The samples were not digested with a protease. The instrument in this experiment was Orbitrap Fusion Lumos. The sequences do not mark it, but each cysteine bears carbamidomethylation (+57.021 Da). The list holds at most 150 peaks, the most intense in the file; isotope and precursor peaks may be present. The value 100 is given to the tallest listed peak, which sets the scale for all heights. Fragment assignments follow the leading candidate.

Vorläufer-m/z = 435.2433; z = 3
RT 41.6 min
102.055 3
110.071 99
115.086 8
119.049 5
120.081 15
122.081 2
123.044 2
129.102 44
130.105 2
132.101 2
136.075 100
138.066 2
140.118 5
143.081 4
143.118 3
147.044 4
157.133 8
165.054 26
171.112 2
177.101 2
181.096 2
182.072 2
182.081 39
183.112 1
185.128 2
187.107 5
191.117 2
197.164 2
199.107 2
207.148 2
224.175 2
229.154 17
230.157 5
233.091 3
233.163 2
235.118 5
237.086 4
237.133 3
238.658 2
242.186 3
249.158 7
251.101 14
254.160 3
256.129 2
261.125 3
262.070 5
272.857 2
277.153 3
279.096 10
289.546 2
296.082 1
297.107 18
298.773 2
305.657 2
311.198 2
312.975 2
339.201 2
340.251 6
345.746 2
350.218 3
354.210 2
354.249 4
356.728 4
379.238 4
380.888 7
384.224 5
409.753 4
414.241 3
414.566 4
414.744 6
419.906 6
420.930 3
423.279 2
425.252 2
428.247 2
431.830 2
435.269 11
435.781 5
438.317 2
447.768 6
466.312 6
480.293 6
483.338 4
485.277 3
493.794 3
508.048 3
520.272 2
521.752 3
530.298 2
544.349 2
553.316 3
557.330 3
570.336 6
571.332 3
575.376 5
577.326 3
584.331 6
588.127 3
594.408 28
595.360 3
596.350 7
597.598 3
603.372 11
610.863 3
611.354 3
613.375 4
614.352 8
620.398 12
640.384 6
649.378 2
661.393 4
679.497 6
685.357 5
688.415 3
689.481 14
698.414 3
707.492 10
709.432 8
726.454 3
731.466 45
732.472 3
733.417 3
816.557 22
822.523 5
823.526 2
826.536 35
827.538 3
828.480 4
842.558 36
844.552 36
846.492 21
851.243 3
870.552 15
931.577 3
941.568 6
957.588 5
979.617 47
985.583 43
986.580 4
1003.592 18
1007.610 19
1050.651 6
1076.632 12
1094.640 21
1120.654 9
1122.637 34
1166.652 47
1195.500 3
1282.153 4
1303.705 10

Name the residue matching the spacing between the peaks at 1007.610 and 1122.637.
Observed 115.027, residue mass 115.027, matched to aspartate (D).

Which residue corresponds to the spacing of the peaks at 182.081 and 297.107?
Gap: 115.026 | Match: aspartate (D) | Residue mass: 115.027

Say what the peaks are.
y1 (182.08); y2 (297.11); y9 (1166.65); b2 (235.12); b5 (603.37); b6 (731.47); b7 (844.55); b8 (1007.61); b9 (1122.64); y2-H2O (279.10); b3-H2O(2+) (187.11); b7-H2O (826.54); b9-NH3(2+) (553.32); a5 (575.38); a7 (816.56); a8 (979.62); a9 (1094.64); precursor (1303.71); internal KL (242.19); internal LY-CO (249.16); internal PR (254.16); internal LY (277.15); internal PRIV (466.31); internal KLYD (520.27); internal PRIVK (594.41); internal PRIVKL (707.49); imm(H) (110.07); imm(Y) (136.08); b6+i (732.47); b7-H2O+i (827.54)

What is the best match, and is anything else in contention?
1) HPRIVKLYDY	99%